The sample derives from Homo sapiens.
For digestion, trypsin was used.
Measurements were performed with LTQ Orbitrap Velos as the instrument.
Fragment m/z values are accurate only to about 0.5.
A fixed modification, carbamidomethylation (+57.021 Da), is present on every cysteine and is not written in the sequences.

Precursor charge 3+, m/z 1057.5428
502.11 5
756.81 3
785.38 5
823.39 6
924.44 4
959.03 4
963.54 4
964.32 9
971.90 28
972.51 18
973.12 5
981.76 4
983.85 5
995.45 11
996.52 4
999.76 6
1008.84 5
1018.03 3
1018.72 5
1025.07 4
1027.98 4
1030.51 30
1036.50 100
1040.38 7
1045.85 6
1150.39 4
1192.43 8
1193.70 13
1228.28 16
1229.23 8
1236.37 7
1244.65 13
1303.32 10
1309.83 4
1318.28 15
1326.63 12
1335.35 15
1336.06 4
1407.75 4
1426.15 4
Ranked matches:
  M[Oxidation]SSTIFSTGGKDPLSANHSLKPLPSVPEEK (highly likely)
Elemental formula: C138H224N36O47S
Calculated monoisotopic mass: 3169.5965 Da
Explained intensity: 41%
Cleavages seen: 9 of 29
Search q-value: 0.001
Protein: Serine/threonine-protein kinase PAK 2 (PAK2, Q13177)
Protein's organism: Homo sapiens
Peak annotations:
502.11 5 y4
756.81 3 ?
785.38 5 y7
823.39 6 y15^2
924.44 4 b18^2
959.03 4 b19-18^2
963.54 4 ?
964.32 9 ?
971.90 28 y18^2
972.51 18 ?
973.12 5 ?
981.76 4 ?
983.85 5 ?
995.45 11 y9
996.52 4 y9 iso1
999.76 6 ?
1008.84 5 ?
1018.03 3 ?
1018.72 5 ?
1025.07 4 ?
1027.98 4 ?
1030.51 30 ?
1036.50 100 ?
1040.38 7 ?
1045.85 6 ?
1150.39 4 y22^2
1192.43 8 y23-18^2 or y23-17^2
1193.70 13 b23^2
1228.28 16 b12
1229.23 8 b12 iso1
1236.37 7 ?
1244.65 13 y24^2
1303.32 10 ?
1309.83 4 ?
1318.28 15 y25^2
1326.63 12 b26-17^2 or b26-18^2
1335.35 15 b26^2
1336.06 4 ?
1407.75 4 ?
1426.15 4 ?